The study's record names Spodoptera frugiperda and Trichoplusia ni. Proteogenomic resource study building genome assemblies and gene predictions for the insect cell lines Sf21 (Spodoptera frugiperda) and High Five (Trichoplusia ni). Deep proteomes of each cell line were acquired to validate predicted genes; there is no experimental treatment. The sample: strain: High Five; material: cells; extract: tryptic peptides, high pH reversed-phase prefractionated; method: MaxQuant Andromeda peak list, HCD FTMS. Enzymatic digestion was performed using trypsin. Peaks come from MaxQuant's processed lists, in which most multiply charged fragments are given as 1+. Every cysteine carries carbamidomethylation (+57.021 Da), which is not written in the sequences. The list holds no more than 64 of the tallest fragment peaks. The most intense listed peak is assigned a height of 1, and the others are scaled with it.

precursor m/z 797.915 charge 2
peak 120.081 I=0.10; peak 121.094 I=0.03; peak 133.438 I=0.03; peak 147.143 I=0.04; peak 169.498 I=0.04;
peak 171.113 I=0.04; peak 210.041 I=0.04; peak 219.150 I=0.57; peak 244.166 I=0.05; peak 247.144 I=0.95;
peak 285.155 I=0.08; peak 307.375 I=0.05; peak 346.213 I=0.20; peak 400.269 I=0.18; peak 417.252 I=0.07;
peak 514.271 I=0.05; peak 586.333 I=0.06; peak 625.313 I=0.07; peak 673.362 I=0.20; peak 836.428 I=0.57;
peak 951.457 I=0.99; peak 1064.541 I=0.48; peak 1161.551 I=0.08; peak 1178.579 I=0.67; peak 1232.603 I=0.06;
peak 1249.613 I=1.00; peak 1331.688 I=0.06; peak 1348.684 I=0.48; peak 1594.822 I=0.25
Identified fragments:
mz,ion
244.166,y2
400.269,y3
586.333,y5
673.362,y6
836.428,y7
951.457,y8
1064.541,y9
1178.579,y10
1249.613,y11
625.313,y11(2+)
1348.684,y12
247.144,b2
346.213,b3
417.252,b4
1161.551,y10-NH3
1232.603,y11-NH3
514.271,b5-NH3
219.150,a2
1594.822,parent
171.113,int(VA)
285.155,int(VAN)
120.081,Imm-F
Best candidate: VFVANLDYSADRPK
Posterior probability: 99%
Mods: none; Molecular formula: C72H111N19O22; Calculated monoisotopic mass: 1593.8151 Da; Cleavages seen: 10 of 13; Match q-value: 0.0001; Protein: Myelin expression factor 2 isoform X1 (LOC113503358, A0A7E5WK18); Position in protein: 219-232; Taxon: Trichoplusia ni